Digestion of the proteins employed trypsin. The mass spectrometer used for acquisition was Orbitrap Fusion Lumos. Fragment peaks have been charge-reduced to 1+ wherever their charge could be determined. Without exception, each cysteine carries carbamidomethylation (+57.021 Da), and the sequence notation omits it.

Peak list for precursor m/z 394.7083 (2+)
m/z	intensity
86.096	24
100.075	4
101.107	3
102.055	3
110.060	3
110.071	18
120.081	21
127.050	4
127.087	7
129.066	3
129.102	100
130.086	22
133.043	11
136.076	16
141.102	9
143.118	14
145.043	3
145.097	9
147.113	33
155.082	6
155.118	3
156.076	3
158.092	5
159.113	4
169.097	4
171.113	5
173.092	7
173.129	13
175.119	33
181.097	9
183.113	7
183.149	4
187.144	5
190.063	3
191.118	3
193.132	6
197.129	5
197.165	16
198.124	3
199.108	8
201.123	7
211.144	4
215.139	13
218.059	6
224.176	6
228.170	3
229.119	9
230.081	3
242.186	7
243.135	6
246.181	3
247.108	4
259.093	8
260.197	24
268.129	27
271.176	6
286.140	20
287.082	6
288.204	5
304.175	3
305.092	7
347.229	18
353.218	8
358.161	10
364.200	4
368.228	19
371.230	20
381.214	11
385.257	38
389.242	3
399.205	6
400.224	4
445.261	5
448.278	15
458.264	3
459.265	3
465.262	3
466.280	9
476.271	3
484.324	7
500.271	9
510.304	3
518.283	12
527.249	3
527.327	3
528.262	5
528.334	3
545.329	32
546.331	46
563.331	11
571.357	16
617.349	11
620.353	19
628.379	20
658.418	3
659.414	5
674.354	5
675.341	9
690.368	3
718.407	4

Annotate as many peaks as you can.
385.257	y_3
175.119	y_1
86.096	imm. L/I
628.379	y_6
368.228	y_3-17
571.357	y_5
133.043	a_1
305.092	b_3
484.324	y_4
287.082	b_3-18
271.176	y_2-17
218.059	b_2
288.204	y_2
158.092	y_1-17
190.063	a_2

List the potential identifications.
- CGSVPLR - 99%

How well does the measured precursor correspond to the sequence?
Error +1.3 ppm vs. calculated m/z 394.7078.